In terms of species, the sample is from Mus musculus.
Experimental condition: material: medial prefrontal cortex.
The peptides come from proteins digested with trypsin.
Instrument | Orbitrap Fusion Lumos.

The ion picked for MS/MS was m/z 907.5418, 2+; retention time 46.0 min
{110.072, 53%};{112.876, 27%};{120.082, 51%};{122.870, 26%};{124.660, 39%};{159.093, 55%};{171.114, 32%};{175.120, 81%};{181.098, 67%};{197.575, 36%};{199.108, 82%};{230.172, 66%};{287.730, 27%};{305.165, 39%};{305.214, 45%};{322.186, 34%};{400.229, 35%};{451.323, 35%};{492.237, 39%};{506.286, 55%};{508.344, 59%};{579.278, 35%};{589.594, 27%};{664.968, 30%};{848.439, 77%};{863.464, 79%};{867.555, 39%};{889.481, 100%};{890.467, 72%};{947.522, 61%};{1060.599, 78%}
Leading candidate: [TMTpro]-NSLGGDVLFVGK[TMTpro] (0.99)
Modifications: a TMTpro tag on the N-terminus and a TMTpro tag on K12 | Formula: C70[13C]14H138N16[15N]4O23 | Calculated monoisotopic mass: 1813.0595 Da | Precursor error: +5.3 ppm | Matched intensity: 32% | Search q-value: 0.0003 | Protein match: 5'-3' exoribonuclease 2 (Xrn2, Q9DBR1) | Position in protein: 677-688 | Taxon: Mus musculus | Precursor neutral mass: 1813.069 Da
Labelled peaks: 120.082 imm(F), 305.214 whole tag, 451.323 y1, 506.286 b2, 508.344 y2, 848.439 b6, 867.555 y5, 947.522 b7, 1060.599 b8